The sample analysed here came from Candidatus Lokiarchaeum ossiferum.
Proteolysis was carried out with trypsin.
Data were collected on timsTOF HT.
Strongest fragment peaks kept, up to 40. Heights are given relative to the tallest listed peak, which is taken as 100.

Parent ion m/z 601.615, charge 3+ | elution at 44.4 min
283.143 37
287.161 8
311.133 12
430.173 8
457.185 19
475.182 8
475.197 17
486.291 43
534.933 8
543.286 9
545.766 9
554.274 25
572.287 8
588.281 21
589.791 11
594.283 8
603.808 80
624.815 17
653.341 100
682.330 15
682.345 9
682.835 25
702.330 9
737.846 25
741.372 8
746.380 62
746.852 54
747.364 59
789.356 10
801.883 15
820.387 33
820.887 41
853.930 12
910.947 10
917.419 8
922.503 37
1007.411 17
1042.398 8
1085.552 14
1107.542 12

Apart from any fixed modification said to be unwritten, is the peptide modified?
No.

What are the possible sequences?
YFEDYYGEHIPEIK
Conf.: confident, 99%

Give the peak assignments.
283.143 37 a2
287.161 8 unassigned
311.133 12 unassigned
430.173 8 unassigned
457.185 19 unassigned
475.182 8 unassigned
475.197 17 unassigned
486.291 43 y4
534.933 8 unassigned
543.286 9 y9^2
545.766 9 unassigned
554.274 25 unassigned
572.287 8 unassigned
588.281 21 unassigned
589.791 11 unassigned
594.283 8 unassigned
603.808 80 unassigned
624.815 17 y10^2
653.341 100 unassigned
682.330 15 y11^2
682.345 9 unassigned
682.835 25 y11^2 iso1
702.330 9 unassigned
737.846 25 y12-18^2
741.372 8 unassigned
746.380 62 unassigned
746.852 54 y12^2
747.364 59 unassigned
789.356 10 unassigned
801.883 15 unassigned
820.387 33 y13^2
820.887 41 y13^2 iso1
853.930 12 unassigned
910.947 10 unassigned
917.419 8 unassigned
922.503 37 y8
1007.411 17 unassigned
1042.398 8 unassigned
1085.552 14 y9
1107.542 12 unassigned

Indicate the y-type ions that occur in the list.
y4, y8, y9, y10, y11, y12 and y13.

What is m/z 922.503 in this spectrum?
The peak at m/z 922.503 is y8: the last 8 residues (GEHIPEIK), charge 1+.